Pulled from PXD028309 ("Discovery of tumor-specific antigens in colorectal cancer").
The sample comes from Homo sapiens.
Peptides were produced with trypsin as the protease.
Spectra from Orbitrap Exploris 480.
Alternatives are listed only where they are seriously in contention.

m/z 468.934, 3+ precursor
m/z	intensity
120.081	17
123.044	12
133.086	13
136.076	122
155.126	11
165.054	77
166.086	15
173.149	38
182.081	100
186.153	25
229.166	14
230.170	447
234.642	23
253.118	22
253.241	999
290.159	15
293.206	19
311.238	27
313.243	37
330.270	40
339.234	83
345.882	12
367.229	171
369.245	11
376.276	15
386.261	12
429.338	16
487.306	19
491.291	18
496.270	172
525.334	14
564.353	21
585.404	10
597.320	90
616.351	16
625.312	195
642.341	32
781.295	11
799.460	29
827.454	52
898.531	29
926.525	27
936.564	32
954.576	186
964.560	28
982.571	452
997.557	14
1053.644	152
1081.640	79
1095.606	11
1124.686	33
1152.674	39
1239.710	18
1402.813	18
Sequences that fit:
  [TMT6plex]-HEEK[TMT6plex]VAAY, 0.99
Molecular formula: C58[13C]8H103N13[15N]2O18
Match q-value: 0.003
Protein: Myosin-9 (MYH9, P35579)
Residues: 1401-1408
Protein's organism: Homo sapiens
Peptide ends: one end was not made by the enzyme
Residues whose order the peaks leave open: none
Assigned peaks:
ion	m/z
imm Y	136.076
y_1+	182.081
whole tag	230.170
y_2+	253.118
a_1+	339.234
b_1+	367.229
b_2+	496.270
a_3+	597.320
int. EEK[TMT6plex]	616.351
b_3+	625.312
a_4+	954.576
b_4-H2O+	964.560
b_4+	982.571
a_5+	1053.644
b_5+	1081.640
a_6+	1124.686
b_6+	1152.674